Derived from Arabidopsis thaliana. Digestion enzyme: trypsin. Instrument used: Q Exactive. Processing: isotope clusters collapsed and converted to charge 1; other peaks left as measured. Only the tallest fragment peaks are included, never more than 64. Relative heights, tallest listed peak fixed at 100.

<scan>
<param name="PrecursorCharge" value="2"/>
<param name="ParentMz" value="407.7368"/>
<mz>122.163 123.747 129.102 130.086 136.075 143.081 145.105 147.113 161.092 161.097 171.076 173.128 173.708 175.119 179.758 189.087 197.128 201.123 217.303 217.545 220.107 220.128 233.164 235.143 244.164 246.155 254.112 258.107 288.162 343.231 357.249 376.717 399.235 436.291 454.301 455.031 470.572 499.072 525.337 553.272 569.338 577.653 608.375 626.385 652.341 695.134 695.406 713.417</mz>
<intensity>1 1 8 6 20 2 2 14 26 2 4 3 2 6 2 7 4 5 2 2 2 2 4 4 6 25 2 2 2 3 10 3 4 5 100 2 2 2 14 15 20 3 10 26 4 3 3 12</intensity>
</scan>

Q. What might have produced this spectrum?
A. TSTAPPLK - 99%

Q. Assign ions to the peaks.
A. y1-H2O (129.102) | y1-NH3 (130.086) | y1 (147.113) | a2 (161.092) | b2-H2O (171.076) | b2 (189.087) | y3 (357.249) | y4-H2O (436.291) | y4 (454.301) | y5 (525.337) | y6-H2O (608.375) | y6 (626.385) | y7-H2O (695.406) | y7 (713.417)

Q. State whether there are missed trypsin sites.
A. It has none.